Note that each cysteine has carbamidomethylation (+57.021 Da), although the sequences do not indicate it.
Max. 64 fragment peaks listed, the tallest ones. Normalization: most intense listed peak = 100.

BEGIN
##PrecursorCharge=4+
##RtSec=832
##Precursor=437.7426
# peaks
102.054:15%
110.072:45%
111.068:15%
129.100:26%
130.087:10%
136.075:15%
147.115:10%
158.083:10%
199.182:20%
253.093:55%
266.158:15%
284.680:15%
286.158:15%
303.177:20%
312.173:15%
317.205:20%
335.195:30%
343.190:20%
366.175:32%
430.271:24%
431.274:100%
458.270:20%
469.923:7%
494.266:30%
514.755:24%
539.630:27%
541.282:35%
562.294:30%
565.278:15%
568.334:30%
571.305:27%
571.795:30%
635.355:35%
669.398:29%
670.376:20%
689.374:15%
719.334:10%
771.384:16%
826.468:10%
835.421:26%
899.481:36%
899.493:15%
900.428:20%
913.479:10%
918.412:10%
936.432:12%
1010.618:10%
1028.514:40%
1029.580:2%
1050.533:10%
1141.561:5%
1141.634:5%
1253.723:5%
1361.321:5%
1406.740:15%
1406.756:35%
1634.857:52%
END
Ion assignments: 147.115 y1 | 431.274 y4 | 568.334 y5 | 335.195 y6++ | 899.481 y8 | 1028.514 y9 | 514.755 y9++ | 571.305 y10++ | 635.355 y11++ | 1406.756 y12 | 1634.857 y14 | 130.087 y1-NH3 | 562.294 y10-H2O++ | 199.182 a2 | 253.093 int. DH | 110.072 imm. H
Top hit: ILDHKIETETHAGRK
ID confidence: secure, 99%
Modified residues: none
Calculated monoisotopic mass: 1746.9377 Da
Backbone bonds with an ion: 10 of 14
From protein: legumain (LOC109085275, A0A9Q9XY12)
Position in protein: 291-305
Protein's organism: Cyprinus carpio

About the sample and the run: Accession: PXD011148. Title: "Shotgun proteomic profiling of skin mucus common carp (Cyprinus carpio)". Source organism: Cyprinus carpio. Sample details: material: skin mucus; treatment: non-exposed control; group: non-exposed control. Enzyme: trypsin. Mass spectrometer used: TripleTOF 5600.